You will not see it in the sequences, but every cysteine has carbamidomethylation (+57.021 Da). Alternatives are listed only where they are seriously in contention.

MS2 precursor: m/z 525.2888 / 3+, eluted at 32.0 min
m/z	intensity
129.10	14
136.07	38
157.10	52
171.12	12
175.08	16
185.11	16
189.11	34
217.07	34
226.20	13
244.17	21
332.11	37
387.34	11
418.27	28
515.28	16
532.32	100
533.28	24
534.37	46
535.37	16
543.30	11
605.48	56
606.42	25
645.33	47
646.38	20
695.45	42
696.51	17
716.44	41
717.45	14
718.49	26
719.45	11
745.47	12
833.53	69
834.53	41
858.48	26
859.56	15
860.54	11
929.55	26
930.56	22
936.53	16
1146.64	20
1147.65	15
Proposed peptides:
1. AIDKPLGYAINWGR [near certain]
Calculated monoisotopic mass: 1572.8413 Da
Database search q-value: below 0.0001
From protein: NADH-quinone oxidoreductase, B subunit (Nmar_0277, A9A345)
Order not shown by the fragments: A1-I2, D3-K4, P5-L6, G7-Y8, W12-G13
Matched peaks: 175.08 y1; 418.27 y3; 532.32 y4; 645.33 y5; 716.44 y6; 936.53 y8; 1146.64 y10; 185.11 b2; 858.48 b8; 929.55 b9; 515.28 y4-NH3; 157.10 y1-H2O or a2; 695.45 b7 or y12^2+; 136.07 immonium Y; 533.28 y4 13C; 646.38 y5 13C; 717.45 y6 13C; 859.56 b8 13C; 1147.65 y10 13C

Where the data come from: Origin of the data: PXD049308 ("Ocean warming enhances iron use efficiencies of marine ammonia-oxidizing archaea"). Sample source (organism): Nitrosopumilus maritimus SCM1. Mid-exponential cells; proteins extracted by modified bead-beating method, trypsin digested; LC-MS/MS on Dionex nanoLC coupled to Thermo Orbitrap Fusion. Experimental condition: strain: SCM1; material: whole cells; medium: trace metal clean medium with 1 mM ammonia. Protease for the digest: trypsin. Recorded on Orbitrap Fusion. Fragments were measured at unit resolution, so match them within 0.5 m/z.